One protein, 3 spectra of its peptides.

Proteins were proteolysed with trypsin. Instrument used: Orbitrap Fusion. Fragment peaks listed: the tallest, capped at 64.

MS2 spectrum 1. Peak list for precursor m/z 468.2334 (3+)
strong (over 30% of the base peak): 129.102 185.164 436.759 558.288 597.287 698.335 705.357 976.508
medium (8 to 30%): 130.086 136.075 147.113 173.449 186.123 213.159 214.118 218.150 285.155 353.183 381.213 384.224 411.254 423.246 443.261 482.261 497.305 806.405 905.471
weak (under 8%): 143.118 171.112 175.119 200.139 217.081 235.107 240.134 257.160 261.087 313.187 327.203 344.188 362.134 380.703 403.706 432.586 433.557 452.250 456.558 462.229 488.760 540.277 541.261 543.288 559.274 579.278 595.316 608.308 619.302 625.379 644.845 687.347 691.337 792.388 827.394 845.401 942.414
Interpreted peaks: 705.357 = b6, 597.287 = y5, 558.288 = b5, 129.102 = y1-H2O, 698.335 = y6, 806.405 = b7, 482.261 = y4, 147.113 = y1, 218.150 = y2, 136.075 = immonium Y, 381.213 = y3, 130.086 = y1-NH3, 353.183 = b6^2, 443.261 = b4, 403.706 = b7^2, 845.401 = y7, 235.107 = int. YA, 579.278 = y5-H2O, 200.139 = y2-H2O, 462.229 = precursor-H2O^3, 240.134 = b2-NH3, 827.394 = y7-H2O, 687.347 = b6-H2O, 257.160 = b2, 942.414 = y8-H2O, 540.277 = b5-H2O, 541.261 = b5-NH3, 217.081 = int. TD
What it could be:
- KQSVDFTDTYAK 99%

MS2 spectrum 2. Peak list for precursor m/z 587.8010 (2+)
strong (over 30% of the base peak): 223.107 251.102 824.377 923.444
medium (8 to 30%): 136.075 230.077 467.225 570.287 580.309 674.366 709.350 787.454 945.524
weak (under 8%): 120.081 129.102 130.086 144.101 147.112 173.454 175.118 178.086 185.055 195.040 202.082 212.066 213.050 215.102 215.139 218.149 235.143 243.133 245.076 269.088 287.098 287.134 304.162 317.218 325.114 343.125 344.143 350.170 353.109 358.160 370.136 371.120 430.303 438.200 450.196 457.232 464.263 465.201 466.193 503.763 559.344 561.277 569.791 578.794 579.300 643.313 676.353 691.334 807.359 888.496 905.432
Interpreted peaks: 674.366 = y6, 787.454 = y7, 945.524 = y9, 230.077 = b2, 218.149 = y2, 317.218 = y3, 129.102 = y1-H2O, 147.112 = y1, 559.344 = y5, 888.496 = y8, 579.300 = precursor-H2O^2 isotope, 578.794 = precursor-H2O^2, 213.050 = b2-NH3, 212.066 = b2-H2O, 370.136 = b4-H2O, 371.120 = b4-NH3, 358.160 = int. LDE, 287.098 = b3, 130.086 = y1-NH3, 202.082 = a2, 430.303 = y4, 269.088 = b3-H2O, 464.263 = y9-H2O^2
What it could be:
- DNGTLDEIVAK 99%
Apparently also in the isolation window: SYVDEIYER (2+), giving 175.118 = y1, 251.102 = b2, 304.162 = y2, 350.170 = b3, 467.225 = y3, 580.309 = y4, 709.350 = y5, 824.377 = y6, 923.444 = y7

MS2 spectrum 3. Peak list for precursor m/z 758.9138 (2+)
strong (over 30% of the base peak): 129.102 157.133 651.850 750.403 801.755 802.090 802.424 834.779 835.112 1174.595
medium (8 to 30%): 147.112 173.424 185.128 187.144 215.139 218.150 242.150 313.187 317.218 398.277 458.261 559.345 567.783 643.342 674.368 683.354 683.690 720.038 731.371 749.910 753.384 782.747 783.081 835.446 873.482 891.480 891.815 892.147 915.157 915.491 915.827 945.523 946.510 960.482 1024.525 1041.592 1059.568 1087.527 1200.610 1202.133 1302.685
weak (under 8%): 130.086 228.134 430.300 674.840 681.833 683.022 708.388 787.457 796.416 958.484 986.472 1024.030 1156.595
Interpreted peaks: 651.850 = y12^2, 129.102 = y1-H2O, 1174.595 = y11, 750.403 = precursor-NH3^2, 218.150 = y2, 187.144 = a2, 1059.568 = y10, 945.523 = y9, 317.218 = y3, 147.112 = y1, 749.910 = precursor-H2O^2, 559.345 = y5, 458.261 = b4, 1302.685 = y12, 1087.527 = b10, 643.342 = y12-NH3^2, 215.139 = b2, 1200.610 = b11, 674.368 = y6, 958.484 = b9, 787.457 = y7, 430.300 = y4, 1156.595 = y11-H2O, 708.388 = y13^2, 130.086 = y1-NH3
What it could be:
- TLKDNGTLDEIVAK 99%

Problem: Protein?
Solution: Basic amino acid ABC transporter substrate-binding protein (WMQ36_02350, A0ABV1D088, Enterocloster hominis).

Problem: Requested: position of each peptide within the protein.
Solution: KQSVDFTDTYAK (136-147), TLKDNGTLDEIVAK (264-277), DNGTLDEIVAK (267-277).

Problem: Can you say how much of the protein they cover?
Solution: 26 out of 282 residues (9%).